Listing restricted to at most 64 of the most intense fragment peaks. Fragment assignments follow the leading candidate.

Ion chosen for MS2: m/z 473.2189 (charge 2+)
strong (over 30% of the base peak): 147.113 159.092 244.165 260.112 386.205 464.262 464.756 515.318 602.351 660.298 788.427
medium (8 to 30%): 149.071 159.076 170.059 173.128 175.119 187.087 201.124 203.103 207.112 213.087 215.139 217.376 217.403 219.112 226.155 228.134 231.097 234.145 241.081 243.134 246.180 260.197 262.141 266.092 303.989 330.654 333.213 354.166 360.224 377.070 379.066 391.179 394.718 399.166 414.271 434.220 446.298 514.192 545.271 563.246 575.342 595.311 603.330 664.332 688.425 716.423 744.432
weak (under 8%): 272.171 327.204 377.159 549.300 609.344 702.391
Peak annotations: 147.11 is y1; 262.14 is y2; 563.25 is y4; 660.30 is y5; 330.65 is y5++; 159.09 is imm(W)
Top candidate: GDIPWDDK 98%
Modifications: none
Theoretical neutral mass: 944.4240 Da
Error: -0.8 ppm
Share of listed intensity explained: 18%
Backbone bonds with an ion: 4 of 7
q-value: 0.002
Protein match: Mitochondrial inner membrane m-AAA protease component AFG3L2 (AFG3L2, Q2KJI7)
Residues whose order the peaks leave open: G1-I3, W5-D6

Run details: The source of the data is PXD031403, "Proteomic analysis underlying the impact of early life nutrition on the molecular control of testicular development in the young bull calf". The sample material stems from Bos taurus. Digested with trypsin. Recorded with HCD fragmentation (instrument: Q Exactive).